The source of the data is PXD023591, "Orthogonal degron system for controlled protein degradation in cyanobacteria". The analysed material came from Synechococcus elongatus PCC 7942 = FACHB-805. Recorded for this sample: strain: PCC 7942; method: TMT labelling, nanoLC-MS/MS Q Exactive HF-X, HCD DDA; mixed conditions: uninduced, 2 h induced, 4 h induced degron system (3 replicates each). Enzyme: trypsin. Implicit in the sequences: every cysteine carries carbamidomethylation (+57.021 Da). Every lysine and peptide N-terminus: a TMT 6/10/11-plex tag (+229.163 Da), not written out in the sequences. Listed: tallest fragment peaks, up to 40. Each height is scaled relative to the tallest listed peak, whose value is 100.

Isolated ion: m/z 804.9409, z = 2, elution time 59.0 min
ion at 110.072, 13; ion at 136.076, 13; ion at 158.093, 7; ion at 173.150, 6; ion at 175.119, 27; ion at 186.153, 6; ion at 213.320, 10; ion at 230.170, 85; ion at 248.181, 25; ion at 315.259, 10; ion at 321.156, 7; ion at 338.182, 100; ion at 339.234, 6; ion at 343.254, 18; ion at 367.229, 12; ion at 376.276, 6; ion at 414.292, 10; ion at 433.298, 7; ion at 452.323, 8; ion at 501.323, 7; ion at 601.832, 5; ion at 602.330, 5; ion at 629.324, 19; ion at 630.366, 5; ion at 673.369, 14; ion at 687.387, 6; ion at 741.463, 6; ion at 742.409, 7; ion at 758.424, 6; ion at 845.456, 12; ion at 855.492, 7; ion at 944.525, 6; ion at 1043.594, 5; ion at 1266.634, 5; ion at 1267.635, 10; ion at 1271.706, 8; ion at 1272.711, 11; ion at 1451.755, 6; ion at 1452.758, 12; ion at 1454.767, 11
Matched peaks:
175.119,y1+
338.182,y2+
1266.634,y12+
343.254,b1+
414.292,b2+
501.323,b3+
630.366,b4+
687.387,b5+
758.424,b6+
845.456,b7+
944.525,b8+
1043.594,b9+
1271.706,b11+
158.093,y1-NH3+
321.156,y2-NH3+
315.259,a1+
136.076,Imm-Y
230.170,tag ion
1272.711,b11+ 13C
Candidates, best first:
1. LASEGASVVIDYR (confident)
Mods: only the fixed ones | Chemical formula: C68[13C]4H118N17[15N]O23 | Theoretical neutral mass: 1607.8722 Da | Error: -3.1 ppm | Cleavages seen: 11 of 12 | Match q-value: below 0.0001